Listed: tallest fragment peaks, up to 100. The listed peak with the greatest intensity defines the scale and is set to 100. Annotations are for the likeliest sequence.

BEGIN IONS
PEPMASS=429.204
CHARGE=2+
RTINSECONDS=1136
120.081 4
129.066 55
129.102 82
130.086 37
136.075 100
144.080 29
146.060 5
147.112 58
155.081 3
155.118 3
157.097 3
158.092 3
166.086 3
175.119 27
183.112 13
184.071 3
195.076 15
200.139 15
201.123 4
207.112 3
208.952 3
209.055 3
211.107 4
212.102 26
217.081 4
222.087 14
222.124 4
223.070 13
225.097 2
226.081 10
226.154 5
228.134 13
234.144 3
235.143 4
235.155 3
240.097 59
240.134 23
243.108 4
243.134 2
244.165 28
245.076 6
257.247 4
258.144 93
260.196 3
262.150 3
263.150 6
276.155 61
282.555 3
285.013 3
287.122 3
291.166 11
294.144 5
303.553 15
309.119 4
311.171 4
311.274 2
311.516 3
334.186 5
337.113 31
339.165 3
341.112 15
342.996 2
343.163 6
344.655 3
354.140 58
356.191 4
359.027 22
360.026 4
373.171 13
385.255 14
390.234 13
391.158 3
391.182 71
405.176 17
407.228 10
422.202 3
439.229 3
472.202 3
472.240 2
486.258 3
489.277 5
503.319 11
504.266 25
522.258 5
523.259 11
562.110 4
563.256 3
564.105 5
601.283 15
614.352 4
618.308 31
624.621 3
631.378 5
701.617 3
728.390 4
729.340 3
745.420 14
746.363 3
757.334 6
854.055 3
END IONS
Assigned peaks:
y1 +K	147.112
y2 +E	276.155
y3 +D	391.182
y4 +L	504.266
y5 +N	618.308
y6 +Q	746.363
b2 +[Gln->pyro-Glu]-QQ	240.097
b3 +N	354.140
y1-H2O	129.102
y1-NH3	130.086
y2-H2O	258.144
y3-H2O	373.171
y4-H2O	486.258
y5-NH3	601.283
y6-NH3	729.340
b2-H2O	222.087
b2-NH3	223.070
b3-NH3	337.113
a2	212.102
internal DE-CO	217.081
internal QN	243.108
internal DE	245.076
internal NLD	343.163
internal NLDE	472.202
Proposed peptide: [Gln->pyro-Glu]-QQNLDEK (99%)
Modifications: cyclisation to pyroglutamate on the N-terminus | Explained intensity: 52% | Backbone bonds with an ion: 6 of 6 | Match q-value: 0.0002 | Protein match: Protein TED1 (TED1, P40533) | Protein's organism: Saccharomyces cerevisiae | Observed mass: 856.393 Da | Order taken from the database: none
Probable second peptide in the scan: INQLVGSK (2+), giving b2 228.134, y2 234.144, y3 291.166, b3 356.191, y4 390.234, y5 503.319, y6 631.378, y7 745.420

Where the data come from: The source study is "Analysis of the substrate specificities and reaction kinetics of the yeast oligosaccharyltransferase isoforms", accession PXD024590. Organism(s): Saccharomyces cerevisiae. Conditions of this sample: strain: BY4742 derivative; material: purified oligosaccharyltransferase complex; genotype: OST3 complex only (ost6 deletion, OST3 overexpression, OST4-1D4 tag); extract: tryptic peptides, EndoH deglycosylated. enzyme=trypsin. Fragment spectra were generated by HCD and measured on Q Exactive.